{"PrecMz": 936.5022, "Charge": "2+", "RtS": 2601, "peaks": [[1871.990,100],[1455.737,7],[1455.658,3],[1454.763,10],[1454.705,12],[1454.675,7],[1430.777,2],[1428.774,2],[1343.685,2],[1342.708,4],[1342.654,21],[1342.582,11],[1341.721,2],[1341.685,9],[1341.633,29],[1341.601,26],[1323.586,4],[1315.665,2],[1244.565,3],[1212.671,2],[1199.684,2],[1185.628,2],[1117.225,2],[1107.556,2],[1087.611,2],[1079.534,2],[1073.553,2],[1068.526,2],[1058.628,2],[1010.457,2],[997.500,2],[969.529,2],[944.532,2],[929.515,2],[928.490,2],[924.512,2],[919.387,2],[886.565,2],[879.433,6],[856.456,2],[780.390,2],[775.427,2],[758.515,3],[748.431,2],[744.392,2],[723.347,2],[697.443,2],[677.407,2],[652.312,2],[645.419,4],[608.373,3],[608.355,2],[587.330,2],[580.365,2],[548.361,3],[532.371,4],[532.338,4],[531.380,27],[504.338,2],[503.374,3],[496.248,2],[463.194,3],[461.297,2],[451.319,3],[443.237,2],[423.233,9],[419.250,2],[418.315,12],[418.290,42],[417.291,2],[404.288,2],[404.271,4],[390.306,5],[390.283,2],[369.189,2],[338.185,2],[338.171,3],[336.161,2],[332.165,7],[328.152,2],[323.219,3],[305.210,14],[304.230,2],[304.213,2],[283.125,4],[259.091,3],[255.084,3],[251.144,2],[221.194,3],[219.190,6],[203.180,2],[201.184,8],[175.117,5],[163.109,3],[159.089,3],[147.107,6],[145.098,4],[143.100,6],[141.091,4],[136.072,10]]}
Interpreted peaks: {"y1": 175.117, "y3": 423.233, "y6": 652.312, "y8": 879.433, "y9": 1010.457, "y11": 1244.565, "y12": 1341.633, "y13": 1454.705, "b1": 418.290, "b2": 531.380, "b4-H2O": 697.443, "a1": 390.306, "prec": 1871.990, "tag ion": 305.210}
Interpretation: (+304.21)-IIPSFMVQGGDFTR
Estimated confidence: almost certain, 99%
Modifications: an iTRAQ 8-plex tag on the N-terminus; Formula: C78[13C]7H134N21[15N]O23S; Monoisotopic mass: 1870.9918 Da; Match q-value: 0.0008

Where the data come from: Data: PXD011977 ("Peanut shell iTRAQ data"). Organism(s): Arachis hypogaea. Sample details: run type: fraction series; material: shell; extract: high-pH reversed-phase peptide fraction; itraq channels: mixed treatment conditions. Digestion enzyme: trypsin. Instrument = TripleTOF 5600.